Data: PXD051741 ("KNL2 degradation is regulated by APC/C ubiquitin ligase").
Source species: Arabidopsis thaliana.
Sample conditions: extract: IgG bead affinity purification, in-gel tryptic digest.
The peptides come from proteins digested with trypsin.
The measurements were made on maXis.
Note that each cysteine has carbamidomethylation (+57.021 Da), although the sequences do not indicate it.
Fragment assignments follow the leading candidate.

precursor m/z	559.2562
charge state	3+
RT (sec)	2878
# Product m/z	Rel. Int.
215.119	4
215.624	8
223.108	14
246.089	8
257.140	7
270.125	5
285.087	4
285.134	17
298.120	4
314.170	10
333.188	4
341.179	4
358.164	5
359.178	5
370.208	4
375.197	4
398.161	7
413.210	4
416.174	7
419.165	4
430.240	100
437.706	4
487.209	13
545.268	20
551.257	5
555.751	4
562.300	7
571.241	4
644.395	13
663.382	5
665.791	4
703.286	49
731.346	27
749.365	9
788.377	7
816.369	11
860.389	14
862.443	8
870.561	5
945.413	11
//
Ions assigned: 333.188 = y3 | 430.240 = y4 | 215.624 = y4++ | 545.268 = y5 | 731.346 = y6 | 860.389 = y7 | 285.134 = b2 | 416.174 = b3 | 487.209 = b4 | 703.286 = b6 | 816.369 = b7 | 945.413 = b8 | 413.210 = y4-NH3 | 398.161 = b3-H2O | 257.140 = a2 | 788.377 = a7
Call: HFMATDIEWDPTGR (99%)
Chemical formula: C74H106N20O23S | Backbone bonds with an ion: 9 of 13 | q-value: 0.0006 | Observed mass: 1674.747 Da | Residues the ladder does not order: H1-F2, T5-D6, T12-R14